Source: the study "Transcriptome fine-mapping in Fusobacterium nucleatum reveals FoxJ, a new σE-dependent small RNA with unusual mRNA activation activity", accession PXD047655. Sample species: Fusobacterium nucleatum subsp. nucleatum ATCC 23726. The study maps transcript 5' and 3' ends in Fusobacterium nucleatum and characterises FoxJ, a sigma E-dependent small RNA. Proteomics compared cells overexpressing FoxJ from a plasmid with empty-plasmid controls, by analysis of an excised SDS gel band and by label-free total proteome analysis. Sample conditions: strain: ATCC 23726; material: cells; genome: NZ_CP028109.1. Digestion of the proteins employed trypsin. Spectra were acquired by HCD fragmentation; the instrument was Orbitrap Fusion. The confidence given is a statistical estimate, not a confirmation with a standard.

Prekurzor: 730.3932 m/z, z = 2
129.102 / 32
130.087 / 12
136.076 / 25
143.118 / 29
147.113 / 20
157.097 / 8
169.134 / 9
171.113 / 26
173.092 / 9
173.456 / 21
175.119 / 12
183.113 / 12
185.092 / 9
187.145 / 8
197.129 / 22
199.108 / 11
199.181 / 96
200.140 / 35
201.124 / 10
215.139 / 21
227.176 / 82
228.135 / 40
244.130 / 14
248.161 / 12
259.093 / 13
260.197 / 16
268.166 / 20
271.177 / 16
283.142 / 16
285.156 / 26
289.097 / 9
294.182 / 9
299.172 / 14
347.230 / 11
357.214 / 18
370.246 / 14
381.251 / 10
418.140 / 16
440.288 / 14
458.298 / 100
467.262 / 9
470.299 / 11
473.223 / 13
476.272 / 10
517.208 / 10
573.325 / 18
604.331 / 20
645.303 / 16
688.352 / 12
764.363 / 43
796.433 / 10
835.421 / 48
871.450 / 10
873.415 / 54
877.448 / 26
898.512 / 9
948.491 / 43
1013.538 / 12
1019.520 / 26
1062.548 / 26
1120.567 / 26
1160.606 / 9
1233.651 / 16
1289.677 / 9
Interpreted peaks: 147.113 = y(1); 260.197 = y(2); 458.298 = y(4); 573.325 = y(5); 688.352 = y(6); 835.421 = y(7); 1062.548 = y(9); 1289.677 = y(12); 171.113 = b(2); 228.135 = b(3); 285.156 = b(4); 129.102 = y(1)-H2O; 130.087 = y(1)-NH3; 440.288 = y(4)-H2O; 143.118 = a(2); 200.140 = a(3); 299.172 = AGGI internal
Ranking:
  VAGGINIFDDPTIK: confident
Formula: C66H106N16O21
Mass error: +0.0 ppm
Backbone bonds with an ion: 10 of 13
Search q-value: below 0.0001
From protein: Periplasmic binding protein (HMPREF0397_0129, D5RA94)
Protein positions: 209-222
Neutral mass: 1458.772 Da
Likely also present: LIITAAIC(cam)GAEVTK (2+, m/z 730.41): 227.176 = b(2); 248.161 = y(2); 347.230 = y(3); 476.272 = y(4); 604.331 = y(6); 764.363 = y(7); 877.448 = y(8); 1019.520 = y(10); 1120.567 = y(11); 1233.651 = y(12)